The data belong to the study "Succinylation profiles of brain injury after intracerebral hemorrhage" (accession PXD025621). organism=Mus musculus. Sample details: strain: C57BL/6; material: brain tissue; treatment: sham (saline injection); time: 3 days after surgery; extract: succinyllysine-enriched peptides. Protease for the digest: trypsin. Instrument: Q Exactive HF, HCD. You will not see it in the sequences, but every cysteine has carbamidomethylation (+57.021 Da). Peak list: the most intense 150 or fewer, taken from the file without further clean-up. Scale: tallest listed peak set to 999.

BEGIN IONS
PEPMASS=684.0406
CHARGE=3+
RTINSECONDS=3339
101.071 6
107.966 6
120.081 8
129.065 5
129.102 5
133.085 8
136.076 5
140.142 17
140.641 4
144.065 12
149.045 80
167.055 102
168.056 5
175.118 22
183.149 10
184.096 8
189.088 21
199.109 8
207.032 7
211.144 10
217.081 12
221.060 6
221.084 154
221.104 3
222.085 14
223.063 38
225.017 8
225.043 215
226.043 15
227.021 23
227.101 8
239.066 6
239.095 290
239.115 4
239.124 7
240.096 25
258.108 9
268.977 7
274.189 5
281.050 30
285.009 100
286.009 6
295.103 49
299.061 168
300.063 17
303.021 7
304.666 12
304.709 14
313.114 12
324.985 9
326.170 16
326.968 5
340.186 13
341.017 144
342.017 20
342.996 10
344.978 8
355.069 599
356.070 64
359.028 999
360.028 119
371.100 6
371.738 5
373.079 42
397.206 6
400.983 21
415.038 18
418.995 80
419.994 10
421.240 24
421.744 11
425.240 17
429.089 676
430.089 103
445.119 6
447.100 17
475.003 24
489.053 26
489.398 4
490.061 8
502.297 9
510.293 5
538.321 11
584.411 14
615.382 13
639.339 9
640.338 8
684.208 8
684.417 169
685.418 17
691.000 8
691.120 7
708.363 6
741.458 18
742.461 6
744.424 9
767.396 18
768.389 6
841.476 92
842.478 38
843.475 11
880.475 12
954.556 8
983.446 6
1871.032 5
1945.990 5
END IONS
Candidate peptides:
1. DTPLEGLEQLLPELK[+100.0160]VR, probability 0.90
Molecular formula: C91H152N22O31
Calculated mass: 2049.0994 Da
Precursor error: +0.3 ppm
Matched intensity: 5%
Backbone bonds with an ion: 8 of 16
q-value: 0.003
From protein: Transmembrane protein 143 (Tmem143, Q8VD26)
Residues: 253-269
Species: Mus musculus
Peak labels:
841.48	y6
842.48	y6 iso1
421.24	y6++
175.12	y1
189.09	a2
615.38	y4
217.08	b2
421.74	y6++ iso1
843.48	y6 iso2
502.30	y3
744.42	y5
954.56	y7
708.36	b7-H2O
101.07	imm(Q)
274.19	y2